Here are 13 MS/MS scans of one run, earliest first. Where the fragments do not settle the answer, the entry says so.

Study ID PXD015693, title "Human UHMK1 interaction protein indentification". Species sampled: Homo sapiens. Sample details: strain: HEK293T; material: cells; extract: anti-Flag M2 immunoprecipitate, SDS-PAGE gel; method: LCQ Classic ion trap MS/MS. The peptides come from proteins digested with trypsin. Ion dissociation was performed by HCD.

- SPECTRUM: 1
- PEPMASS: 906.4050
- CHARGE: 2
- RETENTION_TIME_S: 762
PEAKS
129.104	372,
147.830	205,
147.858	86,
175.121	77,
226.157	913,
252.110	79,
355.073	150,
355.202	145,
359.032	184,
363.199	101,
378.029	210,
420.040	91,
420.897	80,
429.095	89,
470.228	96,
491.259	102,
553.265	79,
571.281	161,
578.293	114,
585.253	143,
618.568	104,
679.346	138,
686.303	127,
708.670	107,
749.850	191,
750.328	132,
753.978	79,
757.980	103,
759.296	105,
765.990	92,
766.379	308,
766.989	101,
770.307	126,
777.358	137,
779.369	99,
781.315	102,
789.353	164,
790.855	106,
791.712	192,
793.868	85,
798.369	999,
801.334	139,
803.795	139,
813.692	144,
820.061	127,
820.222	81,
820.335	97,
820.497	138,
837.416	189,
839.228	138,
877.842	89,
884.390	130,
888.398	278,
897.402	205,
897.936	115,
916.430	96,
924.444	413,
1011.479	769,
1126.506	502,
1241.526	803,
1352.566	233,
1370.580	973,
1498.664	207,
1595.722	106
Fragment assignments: 175.121 [y1]; 226.157 [int PK]; 355.202 [int PKE]; 363.199 [y3]; 470.228 [int PKED]; 491.259 [y4]; 553.265 [b5-H2O]; 571.281 [b5]; 578.293 [y5]; 585.253 [int PKEDD]; 679.346 [y6]; 686.303 [b6]; 749.850 [y14 2+]; 766.379 [y7]; 789.353 [y15-H2O 2+]; 798.369 [y15 2+]; 801.334 [b7]; 837.416 [y8]; 897.402 [prec-H2O 2+]; 924.444 [y9]; 1011.479 [y10]; 1126.506 [y11]; 1241.526 [y12]; 1352.566 [y13-H2O]; 1370.580 [y13]; 1498.664 [y14]; 1595.722 [y15]
Match: [Formyl]-STPKEDDSSASTSQSTR (more likely than not, 70%) / S[Formyl]TPKEDDSSASTSQSTR (less likely, 15%) / ST[Formyl]PKEDDSSASTSQSTR (less likely, 5%)
Too few site-determining ions to place the modification firmly.
Protein match: Eukaryotic translation initiation factor 4B (EIF4B, P23588) | Residues: 340-356

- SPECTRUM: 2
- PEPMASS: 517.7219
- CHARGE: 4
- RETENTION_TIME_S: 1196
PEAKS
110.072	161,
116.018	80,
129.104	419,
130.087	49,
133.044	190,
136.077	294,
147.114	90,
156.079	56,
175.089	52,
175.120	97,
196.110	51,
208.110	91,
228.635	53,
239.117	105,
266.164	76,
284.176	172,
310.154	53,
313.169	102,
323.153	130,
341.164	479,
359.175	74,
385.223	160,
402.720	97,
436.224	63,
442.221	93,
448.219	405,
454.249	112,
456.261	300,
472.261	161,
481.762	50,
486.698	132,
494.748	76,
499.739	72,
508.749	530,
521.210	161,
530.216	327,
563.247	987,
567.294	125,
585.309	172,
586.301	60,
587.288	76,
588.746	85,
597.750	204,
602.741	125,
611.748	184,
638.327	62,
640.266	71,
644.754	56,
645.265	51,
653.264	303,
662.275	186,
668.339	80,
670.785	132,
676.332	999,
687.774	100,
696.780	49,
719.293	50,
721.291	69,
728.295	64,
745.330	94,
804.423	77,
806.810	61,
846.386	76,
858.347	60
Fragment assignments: 110.072 [imm. H]; 129.104 [y1-H2O]; 130.087 [y1-NH3]; 133.044 [imm. C(cam)]; 136.077 [imm. Y]; 147.114 [y1]; 228.635 [y4 2+]; 266.164 [y2-H2O]; 284.176 [y2]; 310.154 [int ATH]; 385.223 [y3]; 456.261 [y4]; 486.698 [b7 2+]; 521.210 [b8-H2O 2+]; 530.216 [b8 2+]; 567.294 [y5-H2O]; 585.309 [y5]; 602.741 [b9-H2O 2+]; 611.748 [b9 2+]; 653.264 [b10-H2O 2+]; 662.275 [b10 2+]; 721.291 [b5]; 745.330 [y6]; 806.810 [b12 2+]; 846.386 [y7]; 858.347 [b6]
Match: [Formyl]-DEYERHNSYTC[Carbamidomethyl]EATHK (highly likely, 90%)
Monoisotopic mass: 2066.8388 Da

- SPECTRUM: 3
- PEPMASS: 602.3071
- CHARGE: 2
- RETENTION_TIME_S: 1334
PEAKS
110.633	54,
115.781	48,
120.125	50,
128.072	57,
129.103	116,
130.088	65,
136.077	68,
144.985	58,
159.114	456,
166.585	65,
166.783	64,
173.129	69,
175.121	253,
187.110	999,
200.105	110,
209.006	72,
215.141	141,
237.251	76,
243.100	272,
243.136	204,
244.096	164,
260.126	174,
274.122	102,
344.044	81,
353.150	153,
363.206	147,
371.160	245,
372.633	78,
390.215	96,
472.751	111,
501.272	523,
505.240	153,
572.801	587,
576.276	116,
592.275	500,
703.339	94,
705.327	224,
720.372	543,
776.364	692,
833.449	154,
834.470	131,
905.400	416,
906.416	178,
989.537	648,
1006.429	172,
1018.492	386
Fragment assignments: 128.072 [b1]; 175.121 [y1]; 243.100 [b2]; 353.150 [b3-H2O]; 371.160 [b3]; 390.215 [y3]; 472.751 [y8-NH3 2+]; 505.240 [y4]; 592.275 [y5]; 703.339 [y6-NH3]; 720.372 [y6]; 833.449 [y7]
Match: [Formyl]-VDQLKSDQSR (more likely than not, 80%)

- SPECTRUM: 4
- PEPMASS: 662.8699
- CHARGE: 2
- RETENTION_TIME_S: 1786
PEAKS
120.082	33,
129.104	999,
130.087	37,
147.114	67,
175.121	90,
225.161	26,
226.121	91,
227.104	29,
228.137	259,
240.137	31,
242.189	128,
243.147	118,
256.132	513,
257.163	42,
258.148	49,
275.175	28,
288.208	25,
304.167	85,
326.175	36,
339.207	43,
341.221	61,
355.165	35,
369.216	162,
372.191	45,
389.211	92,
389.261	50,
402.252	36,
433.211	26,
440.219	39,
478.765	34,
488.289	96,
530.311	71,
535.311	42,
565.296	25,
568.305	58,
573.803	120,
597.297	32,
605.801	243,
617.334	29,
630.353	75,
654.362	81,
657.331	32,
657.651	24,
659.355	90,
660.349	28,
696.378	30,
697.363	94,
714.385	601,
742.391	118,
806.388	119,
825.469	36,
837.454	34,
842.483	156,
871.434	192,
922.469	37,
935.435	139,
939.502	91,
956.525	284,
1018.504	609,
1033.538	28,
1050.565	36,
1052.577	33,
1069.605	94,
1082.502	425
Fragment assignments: 129.104 [y1-H2O]; 130.087 [y1-NH3]; 147.114 [y1]; 227.104 [int PE]; 228.137 [a2]; 243.147 [int NK]; 256.132 [b2]; 257.163 [y2-H2O]; 258.148 [y2-NH3]; 275.175 [y2]; 326.175 [int PEV]; 341.221 [a3]; 369.216 [b3]; 372.191 [y3-NH3]; 440.219 [int PEVN]; 478.765 [y8 2+]; 488.289 [y4]; 535.311 [y9 2+]; 617.334 [y5]; 654.362 [prec-NH3 2+]; 696.378 [y6-H2O]; 697.363 [y6-NH3]; 714.385 [y6]; 837.454 [b7]; 842.483 [y7]; 939.502 [y8-NH3]; 956.525 [y8]; 1033.538 [b9-NH3]; 1050.565 [b9]; 1052.577 [y9-NH3]; 1069.605 [y9]
Match: [Formyl]-NILNKPEVNQK (highly likely, 90%)
Monoisotopic mass: 1323.7147 Da | Protein match: Kinesin-like protein KIF11 (KIF11, P52732) | Residues: 358-368

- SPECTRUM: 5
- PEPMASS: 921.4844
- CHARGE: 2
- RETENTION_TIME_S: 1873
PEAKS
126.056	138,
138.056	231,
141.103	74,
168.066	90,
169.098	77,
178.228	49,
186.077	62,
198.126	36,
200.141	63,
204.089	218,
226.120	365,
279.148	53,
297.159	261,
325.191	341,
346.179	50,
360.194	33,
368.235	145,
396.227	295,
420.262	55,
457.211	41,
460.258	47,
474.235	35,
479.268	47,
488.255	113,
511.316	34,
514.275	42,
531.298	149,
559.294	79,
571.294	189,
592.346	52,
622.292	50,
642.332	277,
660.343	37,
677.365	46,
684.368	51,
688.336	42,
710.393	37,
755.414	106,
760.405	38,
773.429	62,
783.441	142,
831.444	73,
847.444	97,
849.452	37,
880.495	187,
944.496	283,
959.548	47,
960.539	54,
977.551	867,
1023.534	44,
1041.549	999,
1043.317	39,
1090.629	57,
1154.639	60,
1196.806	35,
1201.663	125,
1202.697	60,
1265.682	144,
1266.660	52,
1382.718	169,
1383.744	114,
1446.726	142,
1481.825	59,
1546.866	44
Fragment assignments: 141.103 [a2]; 169.098 [b2]; 200.141 [y2-H2O]; 279.148 [b3-H2O]; 297.159 [b3]; 325.191 [int PQV]; 368.235 [a4]; 396.227 [b4]; 420.262 [int PPPK]; 488.255 [int PQVY]; 531.298 [a5]; 559.294 [b5]; 622.292 [y5]; 642.332 [y11 2+]; 660.343 [a6]; 677.365 [int PPPKEQ]; 688.336 [b6]; 783.441 [y7-CH4SO]; 847.444 [y7]; 880.495 [y8-CH4SO]; 944.496 [y8]; 977.551 [y9-CH4SO]; 1023.534 [y9-H2O]; 1041.549 [y9]; 1090.629 [y10-CH4SO]; 1154.639 [y10]; 1265.682 [y11-H2O]; 1266.660 [y11-NH3]; 1446.726 [y12]
Match: APQVYT[Formyl]IPPPKEQM[Oxidation]AK (highly likely, 90%)
Monoisotopic mass: 1840.9393 Da

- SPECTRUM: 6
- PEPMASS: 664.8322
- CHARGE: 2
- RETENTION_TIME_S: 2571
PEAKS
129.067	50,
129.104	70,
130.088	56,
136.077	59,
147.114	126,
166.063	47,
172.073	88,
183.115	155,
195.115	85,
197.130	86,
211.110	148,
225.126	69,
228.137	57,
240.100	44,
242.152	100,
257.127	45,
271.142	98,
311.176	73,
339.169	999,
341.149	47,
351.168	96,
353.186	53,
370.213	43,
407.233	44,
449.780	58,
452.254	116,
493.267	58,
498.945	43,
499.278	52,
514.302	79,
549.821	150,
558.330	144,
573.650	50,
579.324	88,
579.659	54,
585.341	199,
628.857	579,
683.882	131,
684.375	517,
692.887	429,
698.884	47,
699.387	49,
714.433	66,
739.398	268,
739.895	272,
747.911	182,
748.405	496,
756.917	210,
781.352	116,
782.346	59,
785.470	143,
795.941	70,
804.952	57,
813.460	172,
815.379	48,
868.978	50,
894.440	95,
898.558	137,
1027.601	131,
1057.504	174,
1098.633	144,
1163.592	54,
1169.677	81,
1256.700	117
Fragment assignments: none
Match: no confident match

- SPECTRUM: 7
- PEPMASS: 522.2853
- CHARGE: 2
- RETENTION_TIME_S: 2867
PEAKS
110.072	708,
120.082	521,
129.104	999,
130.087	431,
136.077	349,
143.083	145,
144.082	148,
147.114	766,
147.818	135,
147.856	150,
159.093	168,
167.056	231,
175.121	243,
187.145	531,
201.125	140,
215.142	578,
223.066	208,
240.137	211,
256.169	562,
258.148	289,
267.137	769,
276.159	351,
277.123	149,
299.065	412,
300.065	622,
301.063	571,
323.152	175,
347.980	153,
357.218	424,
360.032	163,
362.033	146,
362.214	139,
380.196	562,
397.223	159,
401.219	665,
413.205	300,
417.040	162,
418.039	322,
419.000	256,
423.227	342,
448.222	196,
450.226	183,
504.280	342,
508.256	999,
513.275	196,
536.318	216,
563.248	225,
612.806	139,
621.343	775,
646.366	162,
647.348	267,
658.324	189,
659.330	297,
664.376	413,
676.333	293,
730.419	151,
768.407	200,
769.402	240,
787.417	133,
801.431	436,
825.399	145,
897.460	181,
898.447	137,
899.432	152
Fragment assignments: 110.072 [imm. H]; 120.082 [imm. F]; 129.104 [y1-H2O]; 130.087 [y1-NH3]; 147.114 [y1]; 215.142 [a2]; 258.148 [y2-H2O]; 276.159 [y2]; 277.123 [int FE]; 380.196 [b3]; 401.219 [y6 2+]; 423.227 [y3]; 508.256 [b4]; 513.275 [prec-H2O 2+]; 536.318 [y4]; 621.343 [b5]; 646.366 [y5-H2O]; 647.348 [y5-NH3]; 664.376 [y5]; 768.407 [b6]; 801.431 [y6]; 897.460 [b7]
Match: [Formyl]-TLHQIFEK (more likely than not, 80%) / T[Formyl]LHQIFEK (less likely, 5%)
Too few site-determining ions to place the modification firmly.
Protein match: Kinesin-like protein KIF11 (KIF11, P52732) | Residues: 139-146

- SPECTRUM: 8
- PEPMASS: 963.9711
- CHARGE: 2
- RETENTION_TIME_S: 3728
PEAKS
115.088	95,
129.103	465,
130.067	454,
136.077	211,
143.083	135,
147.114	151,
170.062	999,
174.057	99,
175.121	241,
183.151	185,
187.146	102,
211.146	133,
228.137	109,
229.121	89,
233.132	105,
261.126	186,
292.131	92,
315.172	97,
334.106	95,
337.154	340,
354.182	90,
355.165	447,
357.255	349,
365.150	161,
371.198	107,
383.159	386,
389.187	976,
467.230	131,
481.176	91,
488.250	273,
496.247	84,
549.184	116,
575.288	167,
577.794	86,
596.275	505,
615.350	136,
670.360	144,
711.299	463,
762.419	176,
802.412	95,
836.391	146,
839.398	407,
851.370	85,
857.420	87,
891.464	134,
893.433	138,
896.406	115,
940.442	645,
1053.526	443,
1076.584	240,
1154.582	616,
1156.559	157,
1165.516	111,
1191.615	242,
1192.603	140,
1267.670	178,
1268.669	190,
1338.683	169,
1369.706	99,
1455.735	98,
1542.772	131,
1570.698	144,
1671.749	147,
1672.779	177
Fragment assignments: 115.088 [a2]; 129.103 [y1-H2O]; 143.083 [b2]; 147.114 [y1]; 357.255 [y3]; 371.198 [b4]; 615.350 [y6]; 762.419 [y7]; 836.391 [y14 2+]; 851.370 [b7]; 891.464 [y8]; 1076.584 [y10]; 1165.516 [b10]; 1191.615 [y11]; 1338.683 [y12]; 1570.698 [b14]
Match: AAIDW[Dioxidation]FDGKEFSGNPIK (highly likely, 90%)
Monoisotopic mass: 1925.9159 Da | Protein match: RNA-binding protein FUS (FUS, P35637) | Residues: 349-365

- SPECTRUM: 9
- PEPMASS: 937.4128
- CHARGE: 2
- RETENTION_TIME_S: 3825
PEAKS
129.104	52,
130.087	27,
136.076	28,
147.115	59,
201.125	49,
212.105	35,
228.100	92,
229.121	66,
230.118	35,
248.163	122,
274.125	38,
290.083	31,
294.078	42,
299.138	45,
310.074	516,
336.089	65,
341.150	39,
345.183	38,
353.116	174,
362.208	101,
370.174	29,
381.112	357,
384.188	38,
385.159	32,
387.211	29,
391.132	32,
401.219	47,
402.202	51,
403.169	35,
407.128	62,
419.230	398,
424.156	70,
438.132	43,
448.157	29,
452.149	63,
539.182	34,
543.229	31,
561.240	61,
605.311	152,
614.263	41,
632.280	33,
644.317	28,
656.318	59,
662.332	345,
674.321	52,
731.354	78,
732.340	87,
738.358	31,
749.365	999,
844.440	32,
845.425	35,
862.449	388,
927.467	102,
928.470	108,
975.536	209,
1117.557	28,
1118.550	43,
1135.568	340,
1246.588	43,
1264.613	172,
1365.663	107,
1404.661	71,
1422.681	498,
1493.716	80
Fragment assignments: 129.104 [y1-H2O]; 130.087 [y1-NH3]; 147.115 [y1]; 201.125 [int IS]; 212.105 [int AGT-H2O]; 230.118 [int AGT]; 248.163 [y2]; 274.125 [int C[Carbamidomethyl]L]; 290.083 [int EC[Carbamidomethyl]]; 294.078 [int C[Trioxidation]AA]; 310.074 [b3]; 345.183 [y3-NH3]; 353.116 [a4]; 362.208 [y3]; 381.112 [b4]; 385.159 [int EC[Carbamidomethyl]L-H2O]; 387.211 [int C[Carbamidomethyl]LI]; 391.132 [int TEC[Carbamidomethyl]]; 401.219 [y4-H2O]; 402.202 [y4-NH3]; 403.169 [int EC[Carbamidomethyl]L]; 419.230 [y4]; 424.156 [a5]; 448.157 [int GTEC[Carbamidomethyl]]; 452.149 [b5]; 605.311 [y5]; 644.317 [y6-H2O]; 662.332 [y6]; 731.354 [y7-H2O]; 732.340 [y7-NH3]; 738.358 [y14-H2O 2+]; 749.365 [y7]; 844.440 [y8-H2O]; 845.425 [y8-NH3]; 862.449 [y8]; 975.536 [y9]; 1117.557 [y10-H2O]; 1118.550 [y10-NH3]; 1135.568 [y10]; 1264.613 [y11]; 1365.663 [y12]; 1404.661 [y13-H2O]; 1422.681 [y13]; 1493.716 [y14]
Match: SC[Trioxidation]AAAGTEC[Carbamidomethyl]LISGWGNTK (highly likely, 85%)
Monoisotopic mass: 1872.7982 Da | Protein match: Trypsin (P00761) | Residues: 116-133

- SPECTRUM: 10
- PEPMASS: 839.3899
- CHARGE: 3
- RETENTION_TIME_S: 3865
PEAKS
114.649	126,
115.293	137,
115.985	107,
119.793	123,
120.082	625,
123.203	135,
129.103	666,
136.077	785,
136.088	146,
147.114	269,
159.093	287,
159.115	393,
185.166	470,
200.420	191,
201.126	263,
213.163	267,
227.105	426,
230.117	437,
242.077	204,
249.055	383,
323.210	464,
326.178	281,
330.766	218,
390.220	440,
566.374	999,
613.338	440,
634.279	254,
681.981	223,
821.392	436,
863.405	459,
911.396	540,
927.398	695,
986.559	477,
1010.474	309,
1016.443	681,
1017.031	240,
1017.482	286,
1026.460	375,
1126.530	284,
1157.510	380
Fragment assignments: 129.103 [y1-H2O]; 147.114 [y1]; 159.093 [imm. W]; 185.166 [a2]; 213.163 [b2]; 323.210 [b3-H2O]; 390.220 [y3]; 634.279 [y11-H2O 2+]; 863.405 [y8-CH4SO]; 927.398 [y8]; 1016.443 [b8]; 1026.460 [y9]; 1157.510 [y10]
Match: VLQC[Carbamidomethyl]QEEELTQMVSTM[Oxidation]SDGWK via the M+1 peak (more likely than not, 80%) / VLQC[Carbamidomethyl]QEEELTQM[Oxidation]VSTMSDGWK via the M+1 peak (less likely, 10%)
Too few site-determining ions to place the modification firmly.

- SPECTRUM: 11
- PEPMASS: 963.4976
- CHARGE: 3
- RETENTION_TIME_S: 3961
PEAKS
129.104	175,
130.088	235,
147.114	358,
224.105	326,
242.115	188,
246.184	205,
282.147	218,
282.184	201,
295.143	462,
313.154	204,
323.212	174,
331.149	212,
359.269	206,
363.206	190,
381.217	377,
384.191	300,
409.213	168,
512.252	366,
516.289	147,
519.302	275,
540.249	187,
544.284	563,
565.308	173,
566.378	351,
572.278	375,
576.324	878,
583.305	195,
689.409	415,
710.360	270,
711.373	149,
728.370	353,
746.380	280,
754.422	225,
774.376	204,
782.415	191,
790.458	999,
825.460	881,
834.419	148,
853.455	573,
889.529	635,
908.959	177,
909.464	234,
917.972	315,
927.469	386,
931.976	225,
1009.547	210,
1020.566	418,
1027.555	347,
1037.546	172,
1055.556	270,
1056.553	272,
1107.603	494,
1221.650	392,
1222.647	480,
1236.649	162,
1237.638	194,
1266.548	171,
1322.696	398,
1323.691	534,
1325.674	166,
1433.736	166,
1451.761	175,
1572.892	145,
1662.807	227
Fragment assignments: 129.104 [y1-H2O]; 130.088 [y1-NH3]; 147.114 [y1]; 246.184 [y2]; 282.147 [b3-H2O]; 282.184 [int PLA]; 331.149 [int LGC[Carbamidomethyl]]; 359.269 [y3]; 381.217 [int PPSV]; 519.302 [y4]; 540.249 [int PGS[Formyl]AAQ]; 544.284 [int PPSVY]; 565.308 [b6-H2O]; 576.324 [y5]; 689.409 [y6]; 728.370 [b7-H2O]; 746.380 [b7]; 790.458 [y7]; 889.529 [y8]; 1009.547 [b10-H2O]; 1020.566 [y9]; 1027.555 [b10]; 1107.603 [y10]; 1221.650 [y11]; 1222.647 [y11 M+1]; 1237.638 [y24-H2O 2+]; 1322.696 [y12]; 1323.691 [y12 M+1]; 1433.736 [y13-NH3]
Match: TTPPSVYPLAPGS[Formyl]AAQTNSMVTLGC[Carbamidomethyl]LVK (about even, 55%)

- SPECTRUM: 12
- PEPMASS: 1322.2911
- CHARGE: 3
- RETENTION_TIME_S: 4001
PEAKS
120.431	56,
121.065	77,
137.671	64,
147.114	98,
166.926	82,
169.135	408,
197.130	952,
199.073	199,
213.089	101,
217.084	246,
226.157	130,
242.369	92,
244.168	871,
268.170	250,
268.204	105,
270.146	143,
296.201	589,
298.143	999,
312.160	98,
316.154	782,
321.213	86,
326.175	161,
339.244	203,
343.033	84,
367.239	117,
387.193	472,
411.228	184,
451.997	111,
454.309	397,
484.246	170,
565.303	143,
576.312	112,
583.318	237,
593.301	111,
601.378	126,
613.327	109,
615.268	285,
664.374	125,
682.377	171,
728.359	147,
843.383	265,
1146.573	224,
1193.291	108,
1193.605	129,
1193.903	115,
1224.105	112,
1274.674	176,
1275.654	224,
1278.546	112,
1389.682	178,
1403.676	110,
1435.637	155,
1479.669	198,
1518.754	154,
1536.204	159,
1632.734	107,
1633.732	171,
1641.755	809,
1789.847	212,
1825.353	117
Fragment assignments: 147.114 [y1]; 169.135 [int PV-CO]; 197.130 [int PV]; 199.073 [b2-H2O]; 213.089 [int PD]; 217.084 [b2]; 226.157 [y2-H2O]; 244.168 [y2]; 268.170 [int VAP]; 296.201 [int PVV]; 298.143 [b3-H2O]; 312.160 [int VPD]; 316.154 [b3]; 326.175 [int PDL]; 339.244 [y3-H2O]; 367.239 [int VAPV]; 387.193 [b4]; 411.228 [int VVPD]; 454.309 [y4]; 484.246 [b5]; 565.303 [b6-H2O]; 583.318 [b6]; 601.378 [y5]; 615.268 [int PDLSSD]; 664.374 [b7-H2O]; 682.377 [b7]; 1146.573 [y10]; 1274.674 [y11]; 1389.682 [y12]; 1479.669 [y26 2+]; 1518.754 [y13]; 1536.204 [y27 2+]; 1633.732 [y29-NH3 2+]; 1789.847 [y32 2+]; 1825.353 [y33 2+]
Match: DTVAPVVPDLSSDIDTSN[Deamidated]FDDLEEDKGEEETFPIPK (more likely than not, 65%)

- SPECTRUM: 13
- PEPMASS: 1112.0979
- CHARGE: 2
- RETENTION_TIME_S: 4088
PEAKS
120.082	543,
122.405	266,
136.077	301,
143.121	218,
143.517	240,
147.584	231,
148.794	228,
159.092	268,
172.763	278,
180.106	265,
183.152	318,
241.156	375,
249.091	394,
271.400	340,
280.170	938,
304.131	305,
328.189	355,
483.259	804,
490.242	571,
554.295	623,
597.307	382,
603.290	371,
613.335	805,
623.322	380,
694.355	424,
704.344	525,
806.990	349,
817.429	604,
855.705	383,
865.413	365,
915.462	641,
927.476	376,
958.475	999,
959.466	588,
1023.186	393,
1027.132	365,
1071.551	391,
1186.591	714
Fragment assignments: 241.156 [b2]; 280.170 [b3-H2O]; 483.259 [b5]; 554.295 [b6]; 623.322 [b7-H2O]; 694.355 [b8-H2O]; 958.475 [y10]; 1071.551 [y11]; 1186.591 [y12]
Match: [Formyl]-LVGQGASAVLLDLPNSGGEAQAK (about even, 40%)